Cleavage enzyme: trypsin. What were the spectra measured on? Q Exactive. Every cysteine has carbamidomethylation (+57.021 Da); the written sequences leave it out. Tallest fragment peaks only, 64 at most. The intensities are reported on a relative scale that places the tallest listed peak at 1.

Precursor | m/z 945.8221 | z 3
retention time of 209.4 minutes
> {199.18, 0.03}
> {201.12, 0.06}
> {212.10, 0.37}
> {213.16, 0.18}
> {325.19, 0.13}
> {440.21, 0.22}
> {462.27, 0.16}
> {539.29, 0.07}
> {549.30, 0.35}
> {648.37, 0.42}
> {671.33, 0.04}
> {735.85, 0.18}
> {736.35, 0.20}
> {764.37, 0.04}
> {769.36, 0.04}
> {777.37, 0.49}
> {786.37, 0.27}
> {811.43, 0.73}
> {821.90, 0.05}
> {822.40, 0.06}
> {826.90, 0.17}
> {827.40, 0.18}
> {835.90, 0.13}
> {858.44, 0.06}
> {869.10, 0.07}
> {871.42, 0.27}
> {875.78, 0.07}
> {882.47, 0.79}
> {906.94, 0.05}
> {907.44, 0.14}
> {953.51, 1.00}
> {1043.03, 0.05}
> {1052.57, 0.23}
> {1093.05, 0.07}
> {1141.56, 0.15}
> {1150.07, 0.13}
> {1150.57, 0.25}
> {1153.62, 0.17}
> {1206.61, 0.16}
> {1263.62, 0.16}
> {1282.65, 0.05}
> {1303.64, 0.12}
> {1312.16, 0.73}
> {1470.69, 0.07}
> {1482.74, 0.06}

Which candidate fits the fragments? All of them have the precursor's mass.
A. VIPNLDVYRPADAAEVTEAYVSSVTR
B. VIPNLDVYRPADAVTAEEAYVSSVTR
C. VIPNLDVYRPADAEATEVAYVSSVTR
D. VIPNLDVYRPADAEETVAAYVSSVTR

D, which is VIPNLDVYRPADAEETVAAYVSSVTR.

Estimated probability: 99%
Fragment ions: 953.51 -> y9 | 882.47 -> y8 | 1312.16 -> y24^2 | 811.43 -> y7 | 648.37 -> y6 | 212.10 -> internal-PN | 549.30 -> y5 | 1150.57 -> y21^2 M+1 | 1052.57 -> y10 | 440.21 -> internal-PNLD | 213.16 -> b2 | 1153.62 -> y11 | 1206.61 -> y22^2 | 1263.62 -> y23^2 | 462.27 -> y4 | 1141.56 -> y21-NH3^2 | 1150.07 -> y21^2 | 325.19 -> internal-IPN | 1303.64 -> y24-NH3^2 | 539.29 -> internal-PNLDV | 201.12 -> internal-TV | 1482.74 -> y14 | 1043.03 -> y19^2